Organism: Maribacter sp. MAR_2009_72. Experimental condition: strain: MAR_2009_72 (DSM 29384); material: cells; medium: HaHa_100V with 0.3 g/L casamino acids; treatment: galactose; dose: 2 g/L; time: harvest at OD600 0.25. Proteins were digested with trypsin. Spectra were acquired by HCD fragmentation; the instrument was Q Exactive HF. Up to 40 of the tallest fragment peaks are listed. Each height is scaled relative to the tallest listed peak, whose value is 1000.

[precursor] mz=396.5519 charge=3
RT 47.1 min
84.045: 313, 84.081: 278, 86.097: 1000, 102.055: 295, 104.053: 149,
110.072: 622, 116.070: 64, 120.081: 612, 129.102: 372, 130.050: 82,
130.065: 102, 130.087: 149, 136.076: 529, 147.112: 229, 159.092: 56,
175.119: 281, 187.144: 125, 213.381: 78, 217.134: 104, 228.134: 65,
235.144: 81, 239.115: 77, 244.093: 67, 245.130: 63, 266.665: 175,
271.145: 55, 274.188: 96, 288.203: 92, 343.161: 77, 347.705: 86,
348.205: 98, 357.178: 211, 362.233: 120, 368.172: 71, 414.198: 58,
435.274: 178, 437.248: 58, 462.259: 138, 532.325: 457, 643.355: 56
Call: INEVAEPFIR
Confidence in the match: confident, 99%
Formula: C54H86N14O16
Calculated mass: 1186.6346 Da
Precursor error: -0.6 ppm
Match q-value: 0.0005
Observed mass: 1186.634 Da
Residues the ladder does not order: I1-N2, V4-E6
Assignments:
y1: 175.119
y2: 288.203
y3: 435.274
y4: 532.325
y4++: 266.665
b2: 228.134
b3: 357.178
y5-H2O: 643.355
int PF-CO: 217.134
int NE: 244.093
int PF: 245.130
int NEV: 343.161
int NEVA: 414.198
imm. E-H2O: 84.045
imm. L/I: 86.097
imm. E: 102.055
imm. F: 120.081